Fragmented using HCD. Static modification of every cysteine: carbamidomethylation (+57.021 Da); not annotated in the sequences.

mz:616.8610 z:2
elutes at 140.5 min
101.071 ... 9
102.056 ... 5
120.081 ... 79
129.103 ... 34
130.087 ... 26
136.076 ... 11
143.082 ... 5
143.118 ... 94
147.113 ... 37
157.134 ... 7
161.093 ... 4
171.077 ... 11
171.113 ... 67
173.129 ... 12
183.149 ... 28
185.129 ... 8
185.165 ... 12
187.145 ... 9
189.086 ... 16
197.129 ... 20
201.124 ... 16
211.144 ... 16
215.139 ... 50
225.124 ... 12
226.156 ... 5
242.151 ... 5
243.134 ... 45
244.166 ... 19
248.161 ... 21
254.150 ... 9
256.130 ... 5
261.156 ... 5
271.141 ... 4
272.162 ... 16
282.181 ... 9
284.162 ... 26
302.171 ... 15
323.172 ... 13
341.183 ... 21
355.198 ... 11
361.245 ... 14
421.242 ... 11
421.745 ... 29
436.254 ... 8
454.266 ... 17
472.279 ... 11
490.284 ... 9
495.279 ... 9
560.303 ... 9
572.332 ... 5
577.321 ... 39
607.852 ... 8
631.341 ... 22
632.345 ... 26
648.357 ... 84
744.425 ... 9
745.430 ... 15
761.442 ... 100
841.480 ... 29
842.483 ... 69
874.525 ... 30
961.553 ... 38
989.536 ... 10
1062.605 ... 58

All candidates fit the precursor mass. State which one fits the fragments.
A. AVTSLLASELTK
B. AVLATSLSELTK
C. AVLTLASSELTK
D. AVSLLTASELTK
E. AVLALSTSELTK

A; AVTSLLASELTK.

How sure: almost certain, 99%
Peak identities: 147.113 (y1), 248.161 (y2), 361.245 (y3), 490.284 (y4), 577.321 (y5), 648.357 (y6), 761.442 (y7), 874.525 (y8), 961.553 (y9), 1062.605 (y10), 171.113 (b2), 272.162 (b3), 472.279 (b5), 129.103 (y1-H2O), 130.087 (y1-NH3), 572.332 (y11-H2O++), 254.150 (b3-H2O), 341.183 (b4-H2O), 454.266 (b5-H2O), 143.118 (a2), 244.166 (a3), 607.852 (prec-H2O++), 157.134 (internal-LA-CO), 161.093 (internal-TS-CO), 171.077 (internal-TS-H2O), 173.129 (internal-VT-CO), 185.129 (internal-LA), 187.145 (internal-LT-CO), 189.086 (internal-TS), 197.129 (internal-LT-H2O), 201.124 (internal-VT), 215.139 (internal-LT), 225.124 (internal-EL-H2O), 243.134 (internal-EL), 284.162 (internal-TSL-H2O), 302.171 (internal-TSL), 102.056 (imm. E)